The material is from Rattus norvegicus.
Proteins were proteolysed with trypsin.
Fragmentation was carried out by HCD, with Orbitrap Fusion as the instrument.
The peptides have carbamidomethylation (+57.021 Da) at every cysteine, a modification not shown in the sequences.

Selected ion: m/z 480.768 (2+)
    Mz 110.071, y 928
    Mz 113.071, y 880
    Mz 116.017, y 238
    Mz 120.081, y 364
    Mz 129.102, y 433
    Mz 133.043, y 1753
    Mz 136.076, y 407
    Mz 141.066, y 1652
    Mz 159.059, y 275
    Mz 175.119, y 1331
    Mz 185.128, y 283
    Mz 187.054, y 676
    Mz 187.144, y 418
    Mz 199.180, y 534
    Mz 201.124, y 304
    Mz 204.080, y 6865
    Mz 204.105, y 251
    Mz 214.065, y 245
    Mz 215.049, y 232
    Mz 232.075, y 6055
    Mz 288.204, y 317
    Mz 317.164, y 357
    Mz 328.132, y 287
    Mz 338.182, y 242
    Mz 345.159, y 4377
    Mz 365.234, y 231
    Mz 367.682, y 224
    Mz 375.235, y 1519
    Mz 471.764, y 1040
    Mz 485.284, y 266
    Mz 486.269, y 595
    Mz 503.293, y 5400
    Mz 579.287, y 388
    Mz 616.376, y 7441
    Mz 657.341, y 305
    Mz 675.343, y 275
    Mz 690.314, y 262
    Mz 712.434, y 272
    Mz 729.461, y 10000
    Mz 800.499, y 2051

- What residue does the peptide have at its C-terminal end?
  The residue is arginine (R).

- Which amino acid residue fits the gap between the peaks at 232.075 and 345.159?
  Between the peaks lies a gap of 113.084, matching leucine or isoleucine (L/I), for which the residue mass is 113.084.

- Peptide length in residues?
  It has 8 residues.

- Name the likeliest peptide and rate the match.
  * CALIQSIR (very high, 99%)

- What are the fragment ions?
  133.043	a1
175.119	y1
185.128	internal AL
201.124	internal SI
204.080	a2
214.065	b2-H2O
232.075	b2
288.204	y2
317.164	a3
345.159	b3
365.234	y6^2+
375.235	y3
471.764	prec-H2O^2+
485.284	y4-H2O
486.269	y4-NH3
503.293	y4
616.376	y5
712.434	y6-NH3
729.461	y6
800.499	y7

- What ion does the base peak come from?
  m/z 729.461: y6, the last 6 residues (LIQSIR), charge 1+.

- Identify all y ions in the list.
  y1, y2, y3, y4, y5, y6 and y7.

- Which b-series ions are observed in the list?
  b2 and b3.

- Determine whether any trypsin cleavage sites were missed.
  None present.